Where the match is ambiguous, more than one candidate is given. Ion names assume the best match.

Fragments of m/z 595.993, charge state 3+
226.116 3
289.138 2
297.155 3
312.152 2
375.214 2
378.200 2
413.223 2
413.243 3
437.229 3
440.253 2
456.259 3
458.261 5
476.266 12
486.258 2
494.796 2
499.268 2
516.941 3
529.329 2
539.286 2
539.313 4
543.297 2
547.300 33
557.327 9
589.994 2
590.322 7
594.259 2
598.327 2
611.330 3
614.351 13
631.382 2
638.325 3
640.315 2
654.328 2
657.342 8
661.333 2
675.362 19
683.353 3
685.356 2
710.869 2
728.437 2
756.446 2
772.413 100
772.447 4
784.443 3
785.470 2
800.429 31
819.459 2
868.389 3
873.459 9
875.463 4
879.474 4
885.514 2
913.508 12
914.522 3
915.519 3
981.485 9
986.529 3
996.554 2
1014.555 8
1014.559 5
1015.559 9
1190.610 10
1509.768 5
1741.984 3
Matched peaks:
476.266 → y4
547.300 → y5 +A
675.362 → y6 +Q
772.413 → y7 +P
873.459 → y8 +T
437.229 → y8++
986.529 → y9 +L
458.261 → b4
557.327 → b5 +V
614.351 → b6 +G
800.429 → b7 +W
913.508 → b8 +L
1014.559 → b9 +T
378.200 → y7-NH3++
440.253 → b4-H2O
539.313 → b5-H2O
996.554 → b9-H2O
499.268 → b9-NH3++
611.330 → b11-H2O++
529.329 → a5
885.514 → a8
589.994 → precursor-H2O+++
590.322 → precursor-NH3+++
297.155 → int PQA
456.259 → int VGWL
Peptide call: KETVVGWLTPQAGMIR
Conf.: near certain
Formula: C80H132N22O22S
Calculated mass: 1784.9607 Da
Matched intensity: 69%
Bonds covered: 9 of 15
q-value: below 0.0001
Source protein: Type I secretion protein CdzB, adaptor (cdzB, A0A0H3C5E3)
Protein's organism: Caulobacter vibrioides
Measured neutral mass: 1784.957 Da
Residues the ladder does not order: K1-V4, G13-R16

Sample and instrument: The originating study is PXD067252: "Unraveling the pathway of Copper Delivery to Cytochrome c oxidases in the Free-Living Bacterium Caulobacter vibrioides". The material is from Caulobacter vibrioides NA1000. The sample: strain: NA1000; material: whole cells. Digested with trypsin. The experiment used timsTOF Pro as its mass spectrometer.